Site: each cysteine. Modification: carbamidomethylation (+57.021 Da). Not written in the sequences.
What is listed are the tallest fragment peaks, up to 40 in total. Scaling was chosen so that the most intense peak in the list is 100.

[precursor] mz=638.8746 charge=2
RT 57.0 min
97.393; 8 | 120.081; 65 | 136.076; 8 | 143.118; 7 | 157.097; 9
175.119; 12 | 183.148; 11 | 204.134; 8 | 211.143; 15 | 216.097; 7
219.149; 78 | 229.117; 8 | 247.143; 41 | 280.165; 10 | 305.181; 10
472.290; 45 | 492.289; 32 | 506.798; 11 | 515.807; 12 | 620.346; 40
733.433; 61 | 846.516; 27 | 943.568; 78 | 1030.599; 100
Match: VFSPLLQGLFR
Reliability: almost certain
Modified residues: none
Monoisotopic mass: 1275.7339 Da
Mass error: +0.6 ppm
Neutral mass: 1275.735 Da
Fragment matches: imm F = 120.081 | y1 = 175.119 | internal PL-CO = 183.148 | internal PL = 211.143 | a2 = 219.149 | b2 = 247.143 | y8++ = 472.290 | y4 = 492.289 | y9-H2O++ = 506.798 | y9++ = 515.807 | y5 = 620.346 | y6 = 733.433 | y7 = 846.516 | y8 = 943.568 | y9 = 1030.599

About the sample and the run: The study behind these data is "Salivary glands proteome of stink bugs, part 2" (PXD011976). The sample comes from Nezara viridula. Experimental condition: material: salivary glands; sex and stage: mature female; extract: soluble protein extract, trypsin digest. Digestion of the proteins employed trypsin. The experiment used Q Exactive Plus as its mass spectrometer.